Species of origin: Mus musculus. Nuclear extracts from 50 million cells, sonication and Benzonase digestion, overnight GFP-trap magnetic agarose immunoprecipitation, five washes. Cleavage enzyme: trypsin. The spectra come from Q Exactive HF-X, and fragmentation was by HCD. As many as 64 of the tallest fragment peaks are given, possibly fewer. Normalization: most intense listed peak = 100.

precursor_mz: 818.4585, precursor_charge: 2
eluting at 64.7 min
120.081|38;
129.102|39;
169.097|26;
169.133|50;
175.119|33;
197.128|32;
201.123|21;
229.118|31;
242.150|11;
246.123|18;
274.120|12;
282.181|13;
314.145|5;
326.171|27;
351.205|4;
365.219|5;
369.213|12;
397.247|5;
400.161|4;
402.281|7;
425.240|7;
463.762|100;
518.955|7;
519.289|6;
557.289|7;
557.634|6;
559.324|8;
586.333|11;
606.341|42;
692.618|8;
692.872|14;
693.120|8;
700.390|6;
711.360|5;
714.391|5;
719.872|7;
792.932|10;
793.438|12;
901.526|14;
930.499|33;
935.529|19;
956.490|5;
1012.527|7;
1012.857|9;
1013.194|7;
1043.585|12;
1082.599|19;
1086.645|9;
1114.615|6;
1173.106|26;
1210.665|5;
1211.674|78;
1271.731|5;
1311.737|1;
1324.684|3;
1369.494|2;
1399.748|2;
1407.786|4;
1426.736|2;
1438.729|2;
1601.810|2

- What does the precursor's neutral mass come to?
  Using (m/z − 1.00728) × 2, the mass is 1634.902 Da.

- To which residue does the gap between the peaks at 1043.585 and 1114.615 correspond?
  Subtraction gives 71.030, which matches the residue mass of alanine (A) (71.037).

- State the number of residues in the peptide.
  17 residues long.

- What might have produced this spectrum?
  VEPVPAISPATLGAASR (confidence 99%)

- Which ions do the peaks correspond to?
  175.12: y1, 930.50: y10, 1043.59: y11, 1114.62: y12, 1211.67: y13, 606.34: y13++, 1407.79: y15, 229.12: b2, 326.17: b3, 425.24: b4, 793.44: b8, 201.12: a2, 397.25: a4, 242.15: int LGA, 282.18: int PAI, 365.22: int PVPA, 369.21: int PAIS

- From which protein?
  Forkhead box protein K2 (Foxk2, Q3UCQ1), residues 519 to 535.

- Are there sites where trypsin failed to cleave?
  None present.